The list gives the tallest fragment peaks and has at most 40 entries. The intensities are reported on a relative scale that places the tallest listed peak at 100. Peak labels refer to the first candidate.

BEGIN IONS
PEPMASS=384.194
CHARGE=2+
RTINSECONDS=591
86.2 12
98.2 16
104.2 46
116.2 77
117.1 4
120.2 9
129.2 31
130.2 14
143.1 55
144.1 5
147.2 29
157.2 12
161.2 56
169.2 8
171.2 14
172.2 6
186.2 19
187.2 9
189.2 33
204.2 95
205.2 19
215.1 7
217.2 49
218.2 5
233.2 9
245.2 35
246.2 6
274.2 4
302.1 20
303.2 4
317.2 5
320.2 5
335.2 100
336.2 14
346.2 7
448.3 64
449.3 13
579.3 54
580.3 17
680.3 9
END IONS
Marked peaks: 147.2 is y1; 204.2 is y2; 335.2 is y3; 448.3 is y4; 579.3 is y5; 680.3 is y6; 189.2 is b2; 320.2 is b3; 129.2 is y1-18; 186.2 is y2-18; 317.2 is y3-18; 171.2 is b2-18; 302.1 is b3-18; 161.2 is a2; 86.2 is imm L/I; 104.2 is imm M; 449.3 is y4+i; 580.3 is y5+i
Match: STMLMGK - 99%
PTMs: none
Molecular formula: C31H58N8O10S2
Calculated monoisotopic mass: 766.3717 Da
Bond coverage: 6 of 6
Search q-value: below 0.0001
From protein: Large ribosomal subunit protein uL18 (rpl18, A9A595)
Position in protein: 21-27
Taxon: Nitrosopumilus maritimus
Measured neutral mass: 766.373 Da
Order taken from the database: none

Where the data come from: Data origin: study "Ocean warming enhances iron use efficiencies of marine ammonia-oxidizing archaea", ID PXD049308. Sample from Nitrosopumilus maritimus SCM1. Cleavage enzyme: trypsin. Spectra from Orbitrap Fusion. Low-resolution MS/MS; allow 0.5 m/z on fragment masses.